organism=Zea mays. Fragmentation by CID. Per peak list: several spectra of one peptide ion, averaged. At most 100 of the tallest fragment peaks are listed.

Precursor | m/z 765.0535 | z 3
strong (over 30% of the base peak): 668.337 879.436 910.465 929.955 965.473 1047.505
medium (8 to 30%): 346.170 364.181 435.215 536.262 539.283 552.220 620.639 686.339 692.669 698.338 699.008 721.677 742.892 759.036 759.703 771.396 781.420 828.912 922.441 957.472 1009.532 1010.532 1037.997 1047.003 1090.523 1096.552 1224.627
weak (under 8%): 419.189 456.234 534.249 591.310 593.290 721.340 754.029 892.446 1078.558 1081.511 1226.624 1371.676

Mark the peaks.
539.283 is y4; 668.337 is y5; 781.420 is y6; 910.465 is y7; 1009.532 is y8; 1096.552 is y9; 1224.627 is y10; 1371.676 is y11; 686.339 is y11^2; 742.892 is y12^2; 771.396 is y13^2; 828.912 is y14^2; 879.436 is y15^2; 929.955 is y16^2; 965.473 is y17^2; 1047.003 is y18^2; 698.338 is y18^3; 1090.523 is y19^2; 364.181 is b3; 435.215 is b4; 536.262 is b5; 922.441 is b9; 892.446 is y7-H2O; 1078.558 is y9-H2O; 1037.997 is y18-H2O^2; 1081.511 is y19-H2O^2; 346.170 is b3-H2O; 759.036 is parent-H2O^3; 1010.532 is y8 iso1; 1047.505 is y18^2 iso1

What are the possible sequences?
LSYATTDGLFQSVELENHIR
Confidence in the match: confident, 99%
Also possible: none